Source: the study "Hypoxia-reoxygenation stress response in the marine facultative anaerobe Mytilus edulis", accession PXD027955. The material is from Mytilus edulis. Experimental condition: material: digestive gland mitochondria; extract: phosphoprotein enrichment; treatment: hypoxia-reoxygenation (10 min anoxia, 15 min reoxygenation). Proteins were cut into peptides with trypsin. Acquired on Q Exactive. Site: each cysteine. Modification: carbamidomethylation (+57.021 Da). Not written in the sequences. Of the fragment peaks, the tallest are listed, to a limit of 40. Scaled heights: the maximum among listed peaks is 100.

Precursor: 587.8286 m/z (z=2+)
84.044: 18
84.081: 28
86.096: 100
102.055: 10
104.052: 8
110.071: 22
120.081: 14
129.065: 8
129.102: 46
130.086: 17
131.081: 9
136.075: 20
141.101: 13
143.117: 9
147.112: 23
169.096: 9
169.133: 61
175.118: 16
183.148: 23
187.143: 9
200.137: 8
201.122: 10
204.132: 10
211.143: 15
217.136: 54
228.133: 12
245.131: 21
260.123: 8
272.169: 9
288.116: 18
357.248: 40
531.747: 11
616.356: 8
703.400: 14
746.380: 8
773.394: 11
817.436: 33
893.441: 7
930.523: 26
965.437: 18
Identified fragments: 147.11 = y1 +K, 357.25 = y3 +PL, 703.40 = y7, 817.44 = y8 +N, 930.52 = y9 +L, 245.13 = b2 +LM, 129.10 = y1-18, 130.09 = y1-17, 217.14 = a2, 141.10 = int(AP-28), 169.10 = int(AP), 183.15 = int(PL-28), 200.14 = int(LN-28), 211.14 = int(PL), 228.13 = int(LN), 260.12 = int(TSA), 84.08 = immonium K-17, 86.10 = immonium L/I, 104.05 = immonium M
Peptide call: LMLNSTSAPLK, very strong
Mods: none
Precursor mass error: -0.1 ppm
Intensity explained: 62%
Backbone bonds with an ion: 5 of 10
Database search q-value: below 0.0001
Order not shown by the fragments: L1-M2, S5-A8, P9-L10